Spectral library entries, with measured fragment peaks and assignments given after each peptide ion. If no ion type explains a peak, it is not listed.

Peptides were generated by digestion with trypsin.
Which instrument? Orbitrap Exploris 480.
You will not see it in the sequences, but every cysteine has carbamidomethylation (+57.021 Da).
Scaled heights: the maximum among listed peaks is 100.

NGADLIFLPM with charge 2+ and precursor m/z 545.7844
120.081 Th / 7 = imm(F)
172.072 Th / 3 = b2
229.119 Th / 2 = int DL
233.165 Th / 2 = int IF-CO
243.109 Th / 3 = b3
244.093 Th / 2 = int GAD
247.111 Th / 100 = y2
261.160 Th / 3 = int IF
341.109 Th / 3 = b4-NH3
342.203 Th / 4 = int DLI
357.176 Th / 3 = int GADL
358.136 Th / 11 = b4
360.195 Th / 3 = y3
374.244 Th / 2 = int LIF
443.224 Th / 4 = a5
453.209 Th / 2 = b5-H2O
454.192 Th / 11 = b5-NH3
471.220 Th / 10 = b5
556.305 Th / 2 = a6
567.276 Th / 6 = b6-NH3
584.303 Th / 6 = b6
703.378 Th / 2 = a7
714.346 Th / 6 = b7-NH3
731.371 Th / 4 = b7
Conf.: 99%